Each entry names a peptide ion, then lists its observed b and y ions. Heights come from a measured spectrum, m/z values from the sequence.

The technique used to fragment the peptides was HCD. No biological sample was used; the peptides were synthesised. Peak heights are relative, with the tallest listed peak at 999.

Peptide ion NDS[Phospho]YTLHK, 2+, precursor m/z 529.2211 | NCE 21
1) 147.113=430 y1
2) 230.077=619 b2
3) 284.172=390 y2
4) 397.076=210 b3
5) 397.256=240 y3
6) 414.686=549 y6^2
7) 472.200=999 y7^2
8) 498.303=420 y4
9) 661.187=70 b5
10) 661.367=480 y5
11) 828.365=589 y6
12) 911.329=410 b7
13) 943.392=110 y7

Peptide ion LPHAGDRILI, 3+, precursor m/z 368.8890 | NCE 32
1) 132.102=150 y1
2) 211.144=30 b2
3) 245.186=30 y2
4) 348.203=50 b3
5) 374.198=290 b7^2
6) 430.741=120 b8^2
7) 447.761=649 y8^2
8) 487.283=20 b9^2
9) 496.288=60 y9^2
10) 514.371=110 y4
11) 629.398=30 y5
12) 686.420=380 y6
13) 747.390=50 b7
14) 757.457=999 y7
15) 860.474=20 b8
16) 894.516=140 y8

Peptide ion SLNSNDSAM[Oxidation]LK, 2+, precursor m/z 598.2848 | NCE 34
1) 147.113=220 y1
2) 201.123=999 b2
3) 260.197=270 y2
4) 315.166=190 b3
5) 397.689=10 y7^2
6) 402.198=60 b4
7) 407.232=420 y3
8) 441.205=30 y8^2
9) 478.269=380 y4
10) 498.227=40 y9^2
11) 565.301=649 y5
12) 680.328=529 y6
13) 794.371=480 y7
14) 881.403=649 y8
15) 995.446=779 y9

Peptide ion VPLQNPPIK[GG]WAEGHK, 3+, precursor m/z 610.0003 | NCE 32
1) 147.113=270 y1
2) 197.128=200 b2
3) 271.140=110 y5^2
4) 284.172=100 y2
5) 310.213=70 b3
6) 341.193=220 y3
7) 364.180=70 y6^2
8) 438.271=90 b4
9) 470.236=180 y4
10) 485.249=180 y7^2
11) 541.273=500 y5
12) 551.324=40 b9^2
13) 552.314=589 b5
14) 590.317=210 y9^2
15) 638.844=999 y10^2
16) 649.367=180 b6
17) 695.865=160 y11^2
18) 727.352=879 y6
19) 744.404=60 b12^2
20) 759.894=130 y12^2
21) 816.436=120 y13^2
22) 859.504=170 b8
23) 864.963=80 y14^2
24) 969.490=390 y7
25) 1082.574=70 y8
26) 1179.627=170 y9
27) 1276.680=260 y10
28) 1390.723=70 y11

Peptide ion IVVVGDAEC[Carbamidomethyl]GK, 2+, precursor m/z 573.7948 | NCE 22
1) 204.134=20 y2
2) 213.160=999 b2
3) 312.228=569 b3
4) 364.165=40 y3
5) 411.297=170 b4
6) 418.184=20 y8^2
7) 467.719=370 y9^2
8) 468.318=30 b5
9) 493.208=30 y4
10) 517.253=40 y10^2
11) 564.245=50 y5
12) 583.345=10 b6
13) 679.272=80 y6
14) 736.293=649 y7
15) 835.361=470 y8
16) 934.430=769 y9
17) 1033.498=40 y10

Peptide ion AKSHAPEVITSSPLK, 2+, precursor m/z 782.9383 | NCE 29
1) 147.113=50 y1
2) 200.139=50 b2
3) 287.171=40 b3
4) 357.250=140 y3
5) 424.230=190 b4
6) 444.282=40 y4
7) 495.267=430 b5
8) 531.314=40 y5
9) 604.817=10 b12^2
10) 632.361=70 y6
11) 639.856=170 y12^2
12) 683.372=380 y13^2
13) 709.886=40 b14^2
14) 745.445=70 y7
15) 747.420=50 y14^2
16) 820.431=40 b8
17) 844.514=40 y8
18) 933.515=50 b9
19) 1034.563=20 b10
20) 1070.609=999 y10
21) 1121.595=20 b11
22) 1141.646=310 y11
23) 1208.627=80 b12
24) 1278.705=60 y12
25) 1365.737=70 y13

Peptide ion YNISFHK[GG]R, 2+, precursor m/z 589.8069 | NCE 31
1) 175.119=90 y1
2) 278.114=749 b2
3) 351.196=50 y4^2
4) 391.198=50 b3
5) 394.712=110 y5^2
6) 417.257=120 y2
7) 451.254=190 y6^2
8) 478.230=20 b4
9) 508.275=140 y7^2
10) 554.316=260 y3
11) 701.384=320 y4
12) 762.357=20 b6
13) 788.416=999 y5
14) 901.500=430 y6
15) 1015.543=110 y7

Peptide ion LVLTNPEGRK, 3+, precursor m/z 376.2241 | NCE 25
1) 147.113=10 y1
2) 213.160=340 b2
3) 293.669=250 y5^2
4) 326.244=20 b3
5) 350.690=340 y6^2
6) 360.235=120 y3
7) 401.214=290 y7^2
8) 457.756=999 y8^2
9) 489.278=60 y4
10) 507.291=280 y9^2
11) 586.331=759 y5
12) 700.374=300 y6
13) 801.421=180 y7

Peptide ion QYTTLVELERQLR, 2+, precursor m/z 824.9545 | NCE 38
1) 175.119=999 y1
2) 288.203=158 y2
3) 292.129=447 b2
4) 393.177=210 b3
5) 407.748=184 y6^2
6) 416.262=368 y3
7) 494.225=53 b4
8) 521.804=53 y8^2
9) 572.363=237 y4
10) 578.346=105 y9^2
11) 607.309=105 b5
12) 628.870=158 y10^2
13) 679.394=184 y11^2
14) 701.405=53 y5
15) 760.925=184 y12^2
16) 814.489=158 y6
17) 943.532=184 y7
18) 1042.600=158 y8
19) 1155.684=131 y9
20) 1233.647=53 b10
21) 1256.732=79 y10
22) 1357.780=131 y11
23) 1361.706=53 b11
24) 1474.790=105 b12

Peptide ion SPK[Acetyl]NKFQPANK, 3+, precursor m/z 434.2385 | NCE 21
1) 147.113=80 y1
2) 185.092=120 b2
3) 215.126=100 y4^2
4) 261.156=60 y2
5) 332.193=20 y3
6) 352.690=40 y6^2
7) 355.198=120 b3
8) 372.706=80 b6^2
9) 416.737=40 y7^2
10) 429.246=999 y4
11) 436.735=340 b7^2
12) 469.241=60 b4
13) 473.759=340 y8^2
14) 520.780=60 b9^2
15) 557.304=80 y5
16) 558.812=759 y9^2
17) 577.801=80 b10^2
18) 597.336=60 b5
19) 607.338=320 y10^2
20) 704.373=60 y6
21) 744.404=40 b6
22) 872.462=80 b7